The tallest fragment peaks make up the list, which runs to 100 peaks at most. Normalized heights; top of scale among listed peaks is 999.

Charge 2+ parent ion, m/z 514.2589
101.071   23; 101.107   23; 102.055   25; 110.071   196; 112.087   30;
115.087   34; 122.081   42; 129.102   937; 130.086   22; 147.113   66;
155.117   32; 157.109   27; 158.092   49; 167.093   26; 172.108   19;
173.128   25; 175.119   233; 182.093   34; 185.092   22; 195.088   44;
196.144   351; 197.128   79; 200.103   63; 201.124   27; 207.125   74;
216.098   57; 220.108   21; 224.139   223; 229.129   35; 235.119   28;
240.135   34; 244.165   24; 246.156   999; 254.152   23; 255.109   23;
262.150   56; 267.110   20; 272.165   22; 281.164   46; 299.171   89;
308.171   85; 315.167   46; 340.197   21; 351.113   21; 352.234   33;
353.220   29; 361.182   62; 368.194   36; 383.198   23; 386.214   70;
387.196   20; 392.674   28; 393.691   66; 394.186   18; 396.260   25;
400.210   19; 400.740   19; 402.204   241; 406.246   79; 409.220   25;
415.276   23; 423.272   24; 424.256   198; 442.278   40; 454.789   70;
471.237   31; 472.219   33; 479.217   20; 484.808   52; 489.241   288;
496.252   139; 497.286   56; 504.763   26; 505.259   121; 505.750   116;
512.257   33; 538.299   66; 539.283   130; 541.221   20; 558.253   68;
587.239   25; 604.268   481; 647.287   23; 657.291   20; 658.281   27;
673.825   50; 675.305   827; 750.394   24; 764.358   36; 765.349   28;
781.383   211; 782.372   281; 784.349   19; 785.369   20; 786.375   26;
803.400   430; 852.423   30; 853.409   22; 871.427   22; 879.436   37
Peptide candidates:
#1 [Gln->pyro-Glu]-QLKADQDAR | probable, 90%
Mods: cyclisation to pyroglutamate on the N-terminus; Calculated mass: 1026.5094 Da; Explained intensity: 55%; Cleavages seen: 7 of 8; Protein match: Uncharacterized protein (Amuc_1229, B2URG9); Species: Akkermansia muciniphila
Annotation: 101.071 (imm Q), 101.107 (imm K), 112.087 (imm R-NH3), 157.109 (y1-H2O+), 158.092 (y1-NH3+), 175.119 (y1+), 197.128 (a2+), 229.129 (y2-NH3+), 246.156 (y2+), 315.167 (KAD internal), 353.220 (b3+), 361.182 (y3+), 393.691 (y7-NH3++), 396.260 (a4+), 402.204 (y7++), 406.246 (b4-H2O+), 424.256 (b4+), 472.219 (y4-NH3+), 489.241 (y4+), 505.259 (prec-H2O++), 505.750 (prec-NH3++), 539.283 (b5+), 587.239 (y5-NH3+), 604.268 (y5+), 657.291 (y6-H2O+), 658.281 (y6-NH3+), 675.305 (y6+), 764.358 (b7-H2O+), 765.349 (b7-NH3+), 782.372 (b7+), 786.375 (y7-NH3+), 803.400 (y7+), 853.409 (b8+)

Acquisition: The biological material was derived from Akkermansia muciniphila ATCC BAA-835. Recorded for this sample: strain: MucT (ATCC BAA-835); material: cells; medium: basal medium; treatment: vehicle control; time: 21 h. The digestion used trypsin. Which instrument and fragmentation? Orbitrap Exploris 480 and HCD.